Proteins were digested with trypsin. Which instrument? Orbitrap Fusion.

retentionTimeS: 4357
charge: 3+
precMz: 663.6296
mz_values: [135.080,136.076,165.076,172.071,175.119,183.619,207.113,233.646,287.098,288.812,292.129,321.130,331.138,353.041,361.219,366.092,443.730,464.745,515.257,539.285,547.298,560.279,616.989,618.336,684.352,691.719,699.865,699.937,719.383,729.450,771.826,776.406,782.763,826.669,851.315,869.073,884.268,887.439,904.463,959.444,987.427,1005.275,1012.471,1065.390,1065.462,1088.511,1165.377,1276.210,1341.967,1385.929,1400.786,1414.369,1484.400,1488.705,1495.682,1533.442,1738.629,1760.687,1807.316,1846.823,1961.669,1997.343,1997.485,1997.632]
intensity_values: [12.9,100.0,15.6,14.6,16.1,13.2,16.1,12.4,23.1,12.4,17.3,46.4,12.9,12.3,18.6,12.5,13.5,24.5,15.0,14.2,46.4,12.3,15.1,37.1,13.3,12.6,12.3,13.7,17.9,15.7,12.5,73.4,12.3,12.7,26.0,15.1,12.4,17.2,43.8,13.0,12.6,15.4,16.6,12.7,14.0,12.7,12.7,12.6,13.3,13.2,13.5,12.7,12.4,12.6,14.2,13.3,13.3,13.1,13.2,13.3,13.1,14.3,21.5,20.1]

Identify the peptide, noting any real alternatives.
NGDYTNADAYQGTAWSVR, probability 0.99

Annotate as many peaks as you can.
  136.076 Imm-Y
  172.071 b2
  175.119 y1
  287.098 b3
  361.219 y3
  443.730 y8-H2O^2+
  547.298 y4
  618.336 y5
  719.383 y6
  776.406 y7
  851.315 b8
  887.439 y8-NH3
  904.463 y8

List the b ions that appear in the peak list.
b2, b3 and b8.

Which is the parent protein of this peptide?
Alpha-1,4 glucan phosphorylase (PHOA, Q2VA40), residues 72 to 89.

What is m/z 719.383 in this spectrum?
At m/z 719.383: y6, corresponding to the last 6 residues (TAWSVR), charge 1+.

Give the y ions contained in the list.
y1, y3, y4, y5, y6, y7 and y8.